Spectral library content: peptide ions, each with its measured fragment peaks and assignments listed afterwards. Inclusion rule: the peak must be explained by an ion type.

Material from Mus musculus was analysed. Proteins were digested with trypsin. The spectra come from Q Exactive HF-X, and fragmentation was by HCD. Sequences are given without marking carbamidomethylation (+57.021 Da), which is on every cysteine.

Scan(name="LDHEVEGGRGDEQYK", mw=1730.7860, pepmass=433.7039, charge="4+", msms={101.07: (9.5, "Imm-Q"), 102.06: (38.1, "Imm-E"), 110.07: (35.4, "Imm-H"), 129.10: (100.0, "y1-H2O"), 130.09: (25.2, "y1-NH3"), 136.08: (80.1, "Imm-Y"), 147.11: (43.4, "y1"), 201.12: (8.4, "a2"), 310.18: (19.0, "y2"), 366.18: (14.9, "b3"), 382.14: (13.1, "internal-DHE"), 495.22: (28.1, "b4"), 501.90: (17.5, "y13+++"), 505.24: (54.5, "y9++"), 540.24: (55.4, "y14+++"), 560.76: (16.5, "y10-H2O++"), 567.28: (8.6, "y4"), 569.76: (34.2, "y10++"), 594.29: (9.4, "b5"), 619.30: (12.9, "y11++"), 674.81: (10.8, "y12-H2O++"), 683.82: (32.1, "y12++")})
P(correct): 0.99

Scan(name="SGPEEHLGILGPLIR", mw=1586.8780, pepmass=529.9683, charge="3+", msms={110.07: (7.3, "Imm-H"), 117.07: (18.2, "a2"), 127.09: (9.7, "internal-GP-CO"), 143.12: (4.9, "internal-LG-CO"), 145.06: (19.1, "b2"), 155.08: (6.6, "internal-GP"), 171.11: (4.1, "internal-LG"), 175.12: (12.4, "y1"), 211.14: (3.2, "internal-PL"), 227.10: (4.7, "internal-PE"), 239.12: (3.5, "internal-EH-CO"), 249.67: (36.3, "y4++"), 251.15: (3.0, "internal-HL"), 267.11: (4.4, "internal-EH"), 278.18: (9.2, "y5++"), 288.20: (6.5, "y2"), 334.73: (5.2, "y6++"), 401.29: (11.1, "y3"), 481.95: (7.3, "y13+++"), 482.28: (7.3, "y13+++ isotope"), 493.21: (8.7, "internal-PEEH"), 498.34: (37.0, "y4"), 544.85: (4.4, "y10++"), 555.36: (100.0, "y5"), 606.29: (4.3, "internal-PEEHL"), 637.26: (4.3, "b6"), 663.31: (14.6, "internal-PEEHLG"), 668.45: (50.1, "y6"), 673.90: (3.5, "y12++"), 722.42: (15.2, "y13++"), 750.93: (6.9, "y14++"), 781.53: (6.1, "y7"), 789.36: (3.0, "b8-H2O"), 807.37: (17.7, "b8"), 838.55: (27.1, "y8"), 892.46: (3.6, "a9"), 920.45: (18.6, "b9"), 951.64: (8.4, "y9")})
P(correct): 0.99

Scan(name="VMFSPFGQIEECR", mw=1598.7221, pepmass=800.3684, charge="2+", msms={102.06: (21.8, "Imm-E"), 120.08: (47.7, "Imm-F"), 175.12: (31.2, "y1"), 203.12: (64.6, "a2"), 231.12: (75.5, "b2"), 378.18: (18.3, "b3"), 568.26: (77.4, "y9++"), 593.23: (18.1, "y4"), 611.79: (20.9, "y10++"), 891.39: (28.7, "y7"), 1038.46: (19.4, "y8"), 1135.52: (100.0, "y9"), 1222.55: (31.4, "y10"), 1369.62: (25.0, "y11")})
P(correct): 0.99